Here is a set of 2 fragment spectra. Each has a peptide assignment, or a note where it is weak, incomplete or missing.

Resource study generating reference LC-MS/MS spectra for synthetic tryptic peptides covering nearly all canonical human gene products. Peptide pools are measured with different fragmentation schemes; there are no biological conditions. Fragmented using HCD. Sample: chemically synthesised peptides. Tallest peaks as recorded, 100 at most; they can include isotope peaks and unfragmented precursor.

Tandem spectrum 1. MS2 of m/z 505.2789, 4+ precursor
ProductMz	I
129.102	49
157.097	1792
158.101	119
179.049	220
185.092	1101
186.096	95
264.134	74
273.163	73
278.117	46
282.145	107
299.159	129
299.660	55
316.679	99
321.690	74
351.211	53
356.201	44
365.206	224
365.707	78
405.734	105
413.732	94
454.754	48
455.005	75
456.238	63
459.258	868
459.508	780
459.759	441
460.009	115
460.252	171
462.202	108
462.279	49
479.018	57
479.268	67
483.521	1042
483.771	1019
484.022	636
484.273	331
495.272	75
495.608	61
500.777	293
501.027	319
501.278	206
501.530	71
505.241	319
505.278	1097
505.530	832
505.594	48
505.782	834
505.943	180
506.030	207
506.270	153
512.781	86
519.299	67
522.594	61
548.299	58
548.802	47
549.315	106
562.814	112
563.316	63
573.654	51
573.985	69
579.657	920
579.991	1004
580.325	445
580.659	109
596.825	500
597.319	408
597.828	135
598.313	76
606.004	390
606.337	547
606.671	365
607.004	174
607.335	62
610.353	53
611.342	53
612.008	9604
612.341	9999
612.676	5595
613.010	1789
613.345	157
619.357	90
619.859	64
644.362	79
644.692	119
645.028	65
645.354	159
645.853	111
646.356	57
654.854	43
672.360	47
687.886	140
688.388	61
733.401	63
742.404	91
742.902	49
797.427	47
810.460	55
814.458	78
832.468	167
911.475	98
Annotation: [(460.252, "y4+"), (299.159, "y5++ +H"), (797.427, "y7+ +SL"), (911.475, "y8+ +N"), (456.238, "y8++"), (512.781, "y9++ +I"), (548.299, "y10++ +A"), (596.825, "y11++ +P"), (645.354, "y12++ +P"), (742.404, "y14++ +PP"), (495.272, "y14+++"), (579.657, "y16+++ +PR"), (612.008, "y17+++ +P"), (459.258, "y17++++"), (644.362, "y18+++ +P"), (483.521, "y18++++"), (185.092, "b2+ +SP"), (282.145, "b3+ +P"), (316.679, "b6++ +PRP"), (365.206, "b7++ +P"), (413.732, "b8++ +P"), (611.342, "b12++"), (654.854, "b13++ +S"), (733.401, "y14-H2O++"), (264.134, "b3-H2O+"), (356.201, "b7-H2O++"), (157.097, "a2+"), (500.777, "prec-H2O++++"), (501.027, "prec-NH3++++"), (505.278, "prec++++"), (158.101, "a2+ isotope"), (186.096, "b2+ isotope"), (299.660, "y5++ isotope"), (365.707, "b7++ isotope"), (459.508, "y17++++ isotope"), (459.759, "y17++++ 2nd isotope"), (460.009, "y17++++ 3rd isotope"), (483.771, "y18++++ isotope"), (484.022, "y18++++ 2nd isotope"), (484.273, "y18++++ 3rd isotope"), (495.608, "y14+++ isotope"), (501.278, "prec-NH3++++ isotope"), (501.530, "prec-NH3++++ 2nd isotope"), (505.530, "prec++++ isotope"), (505.782, "prec++++ 2nd isotope"), (506.030, "prec++++ 3rd isotope"), (548.802, "y10++ isotope"), (579.991, "y16+++ isotope"), (580.325, "y16+++ 2nd isotope"), (580.659, "y16+++ 3rd isotope"), (612.341, "y17+++ isotope"), (612.676, "y17+++ 2nd isotope"), (613.010, "y17+++ 3rd isotope"), (644.692, "y18+++ isotope"), (645.028, "y18+++ 2nd isotope"), (645.853, "y12++ isotope"), (646.356, "y12++ 2nd isotope"), (742.902, "y14++ isotope")]
Ranked matches:
1) SPPPRPPPPAINSLHTSPR: probable

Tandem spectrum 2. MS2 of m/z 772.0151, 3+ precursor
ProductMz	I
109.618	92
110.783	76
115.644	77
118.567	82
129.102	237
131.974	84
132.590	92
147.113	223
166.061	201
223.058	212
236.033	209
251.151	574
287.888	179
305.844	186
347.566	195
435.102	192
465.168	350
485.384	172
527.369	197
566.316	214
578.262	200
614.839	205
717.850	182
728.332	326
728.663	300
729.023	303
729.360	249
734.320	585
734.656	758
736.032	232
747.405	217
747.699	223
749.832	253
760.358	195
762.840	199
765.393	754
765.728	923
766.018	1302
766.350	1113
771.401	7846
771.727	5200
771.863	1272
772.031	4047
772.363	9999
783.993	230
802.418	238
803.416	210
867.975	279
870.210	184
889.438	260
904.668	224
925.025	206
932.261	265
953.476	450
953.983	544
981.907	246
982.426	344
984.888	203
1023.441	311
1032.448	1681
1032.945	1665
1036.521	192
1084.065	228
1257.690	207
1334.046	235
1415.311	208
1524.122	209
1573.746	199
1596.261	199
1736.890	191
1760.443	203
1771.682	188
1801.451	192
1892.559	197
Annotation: [(981.907, "y16++"), (1032.448, "y17++ +T"), (734.320, "y18+++ +H"), (251.151, "b2+ +IH"), (1023.441, "y17-H2O++"), (766.018, "prec-H2O+++"), (734.656, "y18+++ isotope"), (766.350, "prec-H2O+++ isotope"), (1032.945, "y17++ isotope")]
Ranked matches:
1) IHTGERPYEC[Carbamidomethyl]SEC[Carbamidomethyl]GKTFSR: possible